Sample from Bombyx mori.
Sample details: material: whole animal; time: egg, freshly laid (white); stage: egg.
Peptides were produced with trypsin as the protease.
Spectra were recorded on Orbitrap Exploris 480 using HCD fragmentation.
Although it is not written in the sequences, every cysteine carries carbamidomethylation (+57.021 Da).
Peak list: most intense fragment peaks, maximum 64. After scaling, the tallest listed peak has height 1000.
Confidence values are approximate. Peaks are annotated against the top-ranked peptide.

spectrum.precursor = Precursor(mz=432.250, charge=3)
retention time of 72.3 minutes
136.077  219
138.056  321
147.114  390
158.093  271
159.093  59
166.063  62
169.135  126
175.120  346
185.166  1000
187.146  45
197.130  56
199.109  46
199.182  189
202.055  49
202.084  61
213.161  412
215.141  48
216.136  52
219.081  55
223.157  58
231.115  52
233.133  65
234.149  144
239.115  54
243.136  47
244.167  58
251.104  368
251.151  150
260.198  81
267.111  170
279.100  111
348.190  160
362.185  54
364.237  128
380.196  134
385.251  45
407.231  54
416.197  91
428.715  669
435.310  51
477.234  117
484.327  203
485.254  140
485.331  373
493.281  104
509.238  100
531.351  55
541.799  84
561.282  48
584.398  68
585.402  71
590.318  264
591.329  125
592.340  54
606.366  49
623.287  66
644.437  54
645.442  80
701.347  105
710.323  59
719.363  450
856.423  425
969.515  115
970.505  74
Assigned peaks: 147.11 is y_1, 234.15 is y_2, 348.19 is y_3, 477.23 is y_4, 590.32 is y_5, 719.36 is y_6, 856.42 is y_7, 428.72 is y_7^2, 969.52 is y_8, 485.25 is y_8^2, 541.80 is y_9^2, 591.33 is y_10^2, 213.16 is b_2, 216.14 is y_2-18, 701.35 is y_6-18, 185.17 is a_2, 202.08 is NS internal, 215.14 is EL-28 internal, 223.16 is LH-28 internal, 239.12 is HE-28 internal, 243.14 is EL internal, 251.15 is LH internal, 267.11 is HE internal, 362.19 is LHE-18 internal, 364.24 is LLH internal, 380.20 is LHE internal, 493.28 is LLHE internal, 509.24 is HELE internal
Proposed sequence: IVLLHELENSK 90%
Chemical formula: C58H99N15O18
Explained intensity: 59%
Backbone bonds with an ion: 10 of 10
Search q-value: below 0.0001
Observed mass: 1293.728 Da
Order not shown by the fragments: none